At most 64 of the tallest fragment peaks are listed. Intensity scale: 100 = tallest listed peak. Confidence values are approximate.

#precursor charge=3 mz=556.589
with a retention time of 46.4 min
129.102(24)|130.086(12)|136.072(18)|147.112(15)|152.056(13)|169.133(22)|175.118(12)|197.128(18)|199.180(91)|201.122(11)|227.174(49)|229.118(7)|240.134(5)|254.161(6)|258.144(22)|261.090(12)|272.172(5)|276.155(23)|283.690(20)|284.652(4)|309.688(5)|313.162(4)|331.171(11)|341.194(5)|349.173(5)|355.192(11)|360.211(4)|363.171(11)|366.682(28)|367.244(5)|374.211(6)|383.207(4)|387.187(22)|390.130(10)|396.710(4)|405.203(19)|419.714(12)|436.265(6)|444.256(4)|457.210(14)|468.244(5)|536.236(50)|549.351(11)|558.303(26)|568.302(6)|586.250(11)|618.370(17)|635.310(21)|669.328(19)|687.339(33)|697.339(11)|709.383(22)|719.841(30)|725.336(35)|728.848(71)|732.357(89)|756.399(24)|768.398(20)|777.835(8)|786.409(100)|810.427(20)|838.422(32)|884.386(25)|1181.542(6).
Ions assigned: y(1)-H2O (129.102), y(1)-NH3 (130.086), y(1) (147.112), b(3)-H2O^2+ (175.118), y(2)-H2O (258.144), y(2) (276.155), b(6)-H3PO4^2+ (355.192), y(6)^2+ (366.682), b(3) (367.244), y(3)-H2O (387.187), internal MEE (390.130), b(7)-H3PO4^2+ (419.714), internal EPVM (457.210), b(8)-H3PO4^2+ (468.244), y(4) (536.236), b(5)-H3PO4 (549.351), internal PVMEE (586.250), y(5) (635.310), b(6)-H3PO4 (709.383), y(12)-H3PO4^2+ (728.848), y(6) (732.357), y(12)^2+ (777.835), b(7)-H3PO4 (838.422)
Peptide candidates: {"LPRLS[Phospho]C[Carbamidomethyl]EPVMEEK": 0.99}
Modified residues: phosphorylation on S5 and carbamidomethylation on C6; Calculated monoisotopic mass: 1666.7460 Da; Matched intensity: 42%; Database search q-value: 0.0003; Source protein: Cdc42 effector protein 3 (CDC42EP3, Q9UKI2); Protein positions: 140-152; Residues the ladder does not order: P2-R3, L4-E7, M10-E11

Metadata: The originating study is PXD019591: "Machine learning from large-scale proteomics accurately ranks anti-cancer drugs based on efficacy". Sample organism: Homo sapiens. Sample details: material: cancer cell line. Protein cleavage by trypsin. Run on Q Exactive Plus.